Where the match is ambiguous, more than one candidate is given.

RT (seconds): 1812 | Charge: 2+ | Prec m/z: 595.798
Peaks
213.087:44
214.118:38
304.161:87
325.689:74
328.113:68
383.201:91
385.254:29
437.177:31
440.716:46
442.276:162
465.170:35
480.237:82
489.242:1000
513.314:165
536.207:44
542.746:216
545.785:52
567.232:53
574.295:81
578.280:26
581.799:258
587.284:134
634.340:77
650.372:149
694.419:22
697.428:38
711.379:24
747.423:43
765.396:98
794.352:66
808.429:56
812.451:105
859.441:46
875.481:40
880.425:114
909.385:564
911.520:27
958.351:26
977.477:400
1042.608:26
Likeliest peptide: [+43.0058]-GLPDDHAGPIR
Match probability: 0.99
Alternatives: nothing close
Theoretical neutral mass: 1189.5840 Da
Intensity explained: 60%
Cleavages seen: 8 of 10
Protein match: Alanyl-tRNA editing protein Aarsd1 (AARSD1, Q9BTE6)
Protein positions: 187-197
Neutral mass: 1189.581 Da
Peak assignments: y3 (385.254); y4 (442.276); y5 (513.314); y6 (650.372); y6 2+ (325.689); y7 (765.396); y7 2+ (383.201); y8 (880.425); y8 2+ (440.716); y9 (977.477); y9 2+ (489.242); y10 2+ (545.785); b2 (214.118); y9-H2O 2+ (480.237); p-NH3 2+ (587.284); internal PD (213.087); internal PDD (328.113); internal PDDH (465.170); internal PDDHA (536.207)

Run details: Sample: Homo sapiens. Proteolytic enzyme: trypsin. The experiment used HCD for fragmentation.